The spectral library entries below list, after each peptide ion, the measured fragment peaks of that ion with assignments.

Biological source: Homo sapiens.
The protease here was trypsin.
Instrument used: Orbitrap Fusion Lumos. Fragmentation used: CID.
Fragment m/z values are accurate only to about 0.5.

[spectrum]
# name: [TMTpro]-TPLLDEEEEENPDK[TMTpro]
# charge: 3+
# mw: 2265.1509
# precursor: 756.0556
288.1 / 3
289.2 / 15
290.3 / 5
321.3 / 3
332.3 / 5
387.3 / 3
388.2 / 22
389.2 / 87 (y4 2+)
390.2 / 100
391.2 / 27
406.3 / 13 (b1)
436.2 / 3
451.3 / 6 (y1)
556.3 / 3
566.4 / 6 (y2)
589.3 / 3
616.3 / 5
617.3 / 3
645.4 / 3 (y3-H2O)
656.3 / 28
663.4 / 48 (y3)
664.2 / 7 (y3 isotope)
664.6 / 4
669.4 / 3
680.8 / 7
681.4 / 7
685.5 / 4
712.2 / 4
712.7 / 5
720.4 / 3
721.1 / 3
721.8 / 3
723.4 / 4
723.9 / 3
724.5 / 5
727.4 / 7
728.3 / 3
729.4 / 6 (b4)
732.0 / 4
736.2 / 4
738.4 / 44
739.3 / 3
739.8 / 3
743.9 / 3
744.4 / 3
744.8 / 3
745.3 / 3 (b10 2+)
747.6 / 3
777.5 / 9 (y4)
778.5 / 4 (y4 isotope)
826.4 / 5
851.3 / 4
860.3 / 3
899.9 / 5
908.7 / 4
973.6 / 5 (b6)
1084.5 / 3
1102.6 / 8 (b7)
1103.6 / 4 (b7 isotope)
1198.6 / 4
1199.5 / 3
1231.7 / 9 (b8)
1232.7 / 4 (b8 isotope)
1360.6 / 3 (b9)
Certainty: firm, 99%

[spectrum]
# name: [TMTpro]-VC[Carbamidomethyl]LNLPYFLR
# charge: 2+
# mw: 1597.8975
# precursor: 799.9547
376.3 / 17 (a1)
404.3 / 17 (b1)
451.4 / 34
508.5 / 17
536.4 / 13 (a2)
550.4 / 30
621.5 / 17
695.5 / 25 (y5)
702.5 / 18
713.7 / 10
732.6 / 18
754.0 / 12
759.5 / 10
768.0 / 25
768.5 / 22
772.9 / 33
773.3 / 31
774.0 / 14
777.8 / 10
778.9 / 100
779.5 / 35
780.1 / 14
780.4 / 11
781.9 / 13
782.5 / 42
784.1 / 12
786.5 / 15
788.7 / 14
791.4 / 53
808.5 / 10 (y6)
834.7 / 11
867.6 / 19
871.7 / 16
877.0 / 12
877.4 / 20
879.7 / 11
894.7 / 11
904.1 / 11
904.6 / 38 (b5)
916.4 / 50
922.6 / 11 (y7)
946.6 / 17
947.3 / 22
994.8 / 17
1012.8 / 14
1035.6 / 12 (y8)
1038.7 / 11
1052.7 / 11
1091.8 / 12
1119.2 / 22
1119.7 / 39
1120.2 / 18
1120.8 / 12
1122.2 / 16
1195.7 / 63 (y9)
1370.0 / 11
1437.9 / 24
1438.9 / 62
1439.9 / 46
1440.9 / 36
1441.9 / 40
1442.9 / 10
1443.9 / 31
1444.9 / 19
Certainty: firm, 99%

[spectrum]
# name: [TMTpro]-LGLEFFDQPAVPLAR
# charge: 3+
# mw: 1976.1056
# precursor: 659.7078
268.2 / 8
362.3 / 29 (y7 2+)
367.3 / 5
391.2 / 8
410.3 / 5
417.3 / 5
432.8 / 13 (b5 2+)
433.3 / 6
451.4 / 12
456.4 / 100 (y4)
457.3 / 18 (y4 isotope)
475.3 / 5
506.0 / 6
506.4 / 32 (b6 2+)
506.9 / 14
508.3 / 5
538.3 / 5 (y5-NH3)
549.4 / 5
555.5 / 9 (y5)
563.9 / 17 (b7 2+)
586.4 / 8
588.5 / 9 (b3)
594.0 / 13
594.5 / 9
597.3 / 6
603.3 / 5
627.6 / 6
628.1 / 19 (b8 2+)
633.7 / 5
635.4 / 5
639.5 / 5
641.4 / 6
642.0 / 17
642.5 / 8
647.9 / 8
648.3 / 7
650.5 / 6
651.0 / 10
651.4 / 7
676.5 / 9 (b9 2+)
703.5 / 5
710.2 / 8
712.0 / 24 (b10 2+)
712.5 / 11
717.5 / 21 (b4)
718.5 / 5 (b4 isotope)
723.5 / 75 (y7)
724.5 / 22 (y7 isotope)
752.5 / 6
753.0 / 5
761.5 / 75 (b11 2+)
762.0 / 47
764.6 / 5
851.6 / 6 (y8)
864.6 / 32 (b5)
865.6 / 10 (b5 isotope)
949.6 / 6 (y9-NH3)
952.1 / 10
966.6 / 6 (y9)
1011.7 / 12 (b6)
1012.6 / 7 (b6 isotope)
1126.7 / 7 (b7)
1254.8 / 27 (b8)
1255.8 / 12 (b8 isotope)
Certainty: firm, 99%

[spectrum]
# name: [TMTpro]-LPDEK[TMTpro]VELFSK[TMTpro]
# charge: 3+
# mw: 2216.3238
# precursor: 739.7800
382.8 / 15
418.4 / 31 (b1)
451.4 / 28 (y1)
538.4 / 26 (y2)
569.8 / 11
596.3 / 8 (b5 2+)
630.5 / 26 (b3)
631.4 / 14 (b3 isotope)
632.7 / 12
646.0 / 16 (b6 2+)
646.5 / 16
677.9 / 12
678.4 / 14
685.5 / 22 (y3)
685.9 / 8
686.4 / 8
696.3 / 10
704.2 / 8
706.6 / 9
709.9 / 9
710.4 / 35 (b7 2+)
710.9 / 29
711.3 / 11
713.0 / 21
713.6 / 28
718.4 / 15
718.7 / 10
722.0 / 17
722.5 / 9
726.5 / 9
726.9 / 13
727.4 / 63
727.9 / 50
728.4 / 12
728.7 / 10
730.1 / 13 (y7 2+)
764.5 / 74
765.5 / 13
767.0 / 33 (b8 2+)
767.4 / 14
794.5 / 38 (y8 2+)
795.1 / 34
798.6 / 35 (y4)
840.5 / 20 (b9 2+)
841.1 / 17
884.0 / 16 (b10 2+)
900.6 / 67 (y10 2+)
901.1 / 63
927.6 / 20 (y5)
957.2 / 10
993.6 / 11
994.7 / 8
1020.6 / 9
1023.1 / 10
1028.7 / 17
1029.2 / 88
1029.7 / 100
1030.2 / 65
1030.6 / 53
1031.1 / 22
1031.6 / 55
1032.2 / 44
1032.9 / 8
1137.7 / 9
Certainty: firm, 99%

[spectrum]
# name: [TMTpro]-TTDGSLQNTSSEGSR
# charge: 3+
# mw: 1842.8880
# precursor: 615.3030
232.2 / 8
262.2 / 4 (y2)
319.2 / 8 (y3)
321.3 / 4
374.8 / 4
383.7 / 4
419.3 / 4 (y8 2+)
431.3 / 27 (y4-NH3)
431.8 / 10
440.2 / 21
448.3 / 7 (y4)
474.1 / 4
474.5 / 5
475.3 / 4
483.3 / 11 (y9 2+)
495.3 / 5 (b7-H2O 2+)
504.3 / 10 (b7 2+)
508.4 / 4
535.2 / 13 (y5)
539.8 / 5 (y10 2+)
561.3 / 11 (b8 2+)
561.9 / 14
566.3 / 5
582.7 / 5
583.2 / 4
594.8 / 13
597.6 / 35
603.5 / 100
604.3 / 8
606.4 / 10
607.0 / 5
609.4 / 12 (prec-H2O 3+)
622.3 / 22 (y6)
623.4 / 6 (y6 isotope)
646.3 / 17 (b10-H2O 2+)
646.9 / 8
655.4 / 5 (b10 2+)
689.9 / 5 (b11-H2O 2+)
723.4 / 11 (y7)
724.4 / 5 (y7 isotope)
745.4 / 4
748.4 / 14 (b5-H2O)
754.3 / 5
754.6 / 4
766.4 / 24 (b5)
791.9 / 4 (b13 2+)
819.4 / 11 (y8-H2O)
820.4 / 8
826.3 / 5
835.4 / 9 (b14 2+)
837.4 / 25 (y8)
838.4 / 9 (y8 isotope)
879.5 / 22 (b6)
880.4 / 5 (b6 isotope)
947.5 / 6 (y9-H2O)
948.5 / 6
965.5 / 15 (y9)
966.4 / 4 (y9 isotope)
998.5 / 34
1007.6 / 16 (b7)
1008.6 / 5 (b7 isotope)
1068.5 / 7
1069.4 / 7
1071.4 / 4
Certainty: firm, 99%